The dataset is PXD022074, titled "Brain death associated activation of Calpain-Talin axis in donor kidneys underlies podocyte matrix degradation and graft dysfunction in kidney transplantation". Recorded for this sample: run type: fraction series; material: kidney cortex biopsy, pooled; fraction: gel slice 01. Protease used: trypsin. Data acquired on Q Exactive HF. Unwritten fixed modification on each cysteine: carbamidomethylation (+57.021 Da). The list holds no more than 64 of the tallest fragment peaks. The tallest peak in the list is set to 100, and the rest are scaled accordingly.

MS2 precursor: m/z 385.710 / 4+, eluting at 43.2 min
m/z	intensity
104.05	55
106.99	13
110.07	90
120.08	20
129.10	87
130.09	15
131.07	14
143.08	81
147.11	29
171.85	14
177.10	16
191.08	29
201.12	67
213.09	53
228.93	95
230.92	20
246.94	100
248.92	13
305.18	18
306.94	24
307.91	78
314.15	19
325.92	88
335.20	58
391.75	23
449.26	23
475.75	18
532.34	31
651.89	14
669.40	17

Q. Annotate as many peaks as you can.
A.
147.11 → y1
305.18 → y3
532.34 → y5
669.40 → y6
335.20 → y6^2+
391.75 → y7^2+
449.26 → y8^2+
201.12 → b2
129.10 → y1-H2O
130.09 → y1-NH3
314.15 → b3-H2O
104.05 → M immonium
110.07 → H immonium

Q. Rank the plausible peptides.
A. ISMPDVDLHVKGTK
Estimated probability: 99%

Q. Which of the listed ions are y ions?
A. y1, y3, y5, y6, y7 and y8.

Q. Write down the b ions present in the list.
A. b2.